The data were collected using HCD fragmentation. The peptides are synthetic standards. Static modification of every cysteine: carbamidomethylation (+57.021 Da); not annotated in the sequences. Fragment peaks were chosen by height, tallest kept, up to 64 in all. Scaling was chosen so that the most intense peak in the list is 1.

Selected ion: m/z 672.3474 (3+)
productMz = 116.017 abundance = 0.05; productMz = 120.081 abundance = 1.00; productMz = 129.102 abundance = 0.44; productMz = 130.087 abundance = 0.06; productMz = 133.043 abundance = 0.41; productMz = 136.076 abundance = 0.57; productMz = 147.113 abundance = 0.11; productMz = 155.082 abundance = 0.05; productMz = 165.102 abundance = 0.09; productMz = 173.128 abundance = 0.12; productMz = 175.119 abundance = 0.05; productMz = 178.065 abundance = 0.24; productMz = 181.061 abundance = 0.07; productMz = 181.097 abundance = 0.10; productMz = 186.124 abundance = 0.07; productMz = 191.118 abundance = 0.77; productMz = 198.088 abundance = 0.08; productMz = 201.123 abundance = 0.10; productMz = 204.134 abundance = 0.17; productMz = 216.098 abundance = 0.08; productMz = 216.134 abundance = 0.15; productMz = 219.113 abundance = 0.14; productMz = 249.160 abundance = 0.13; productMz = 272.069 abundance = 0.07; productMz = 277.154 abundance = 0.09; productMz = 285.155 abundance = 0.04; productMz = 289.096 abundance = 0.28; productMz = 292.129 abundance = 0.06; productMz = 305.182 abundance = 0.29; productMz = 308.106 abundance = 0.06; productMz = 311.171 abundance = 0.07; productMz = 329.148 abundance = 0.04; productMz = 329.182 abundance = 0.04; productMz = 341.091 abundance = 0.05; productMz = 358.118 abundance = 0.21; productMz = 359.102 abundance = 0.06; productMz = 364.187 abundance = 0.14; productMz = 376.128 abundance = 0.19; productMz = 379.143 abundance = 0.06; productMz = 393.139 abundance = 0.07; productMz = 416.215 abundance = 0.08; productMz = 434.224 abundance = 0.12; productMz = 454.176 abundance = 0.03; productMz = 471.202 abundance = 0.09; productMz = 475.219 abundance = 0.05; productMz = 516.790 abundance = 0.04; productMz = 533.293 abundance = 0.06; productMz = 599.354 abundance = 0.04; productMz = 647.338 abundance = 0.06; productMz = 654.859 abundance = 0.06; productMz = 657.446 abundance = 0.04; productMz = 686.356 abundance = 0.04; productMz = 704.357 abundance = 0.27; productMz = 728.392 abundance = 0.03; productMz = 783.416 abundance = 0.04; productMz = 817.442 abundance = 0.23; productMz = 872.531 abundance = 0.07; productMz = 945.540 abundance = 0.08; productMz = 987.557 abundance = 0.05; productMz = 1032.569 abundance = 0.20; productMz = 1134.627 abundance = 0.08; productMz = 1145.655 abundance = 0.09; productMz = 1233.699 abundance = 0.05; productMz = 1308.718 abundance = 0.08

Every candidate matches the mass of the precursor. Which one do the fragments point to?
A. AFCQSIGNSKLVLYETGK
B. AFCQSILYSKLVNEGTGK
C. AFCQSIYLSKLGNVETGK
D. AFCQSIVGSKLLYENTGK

AFCQSIYLSKLGNVETGK, choice C.

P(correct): 99%
Labelled peaks:
  120.081 imm(F)
  129.102 y1-H2O
  130.087 y1-NH3
  133.043 imm(C(cam))
  136.076 imm(Y)
  147.113 y1
  173.128 int SI-CO
  186.124 y2-H2O
  191.118 a2
  198.088 int QS-H2O
  201.123 int SI
  204.134 y2
  216.098 int QS
  216.134 int SK
  219.113 b2
  249.160 int IY-CO
  277.154 int IY
  285.155 int LGN
  289.096 int CQ
  305.182 y3
  308.106 int FC
  311.171 int QSI-H2O
  329.182 int QSI
  358.118 int CQS-H2O
  364.187 int SIY
  376.128 int CQS
  379.143 b3
  416.215 y4-H2O
  434.224 y4
  516.790 y10++
  533.293 y5
  647.338 y6
  654.859 y12++
  704.357 y7
  817.442 y8
  945.540 y9
  1032.569 y10
  1145.655 y11
  1308.718 y12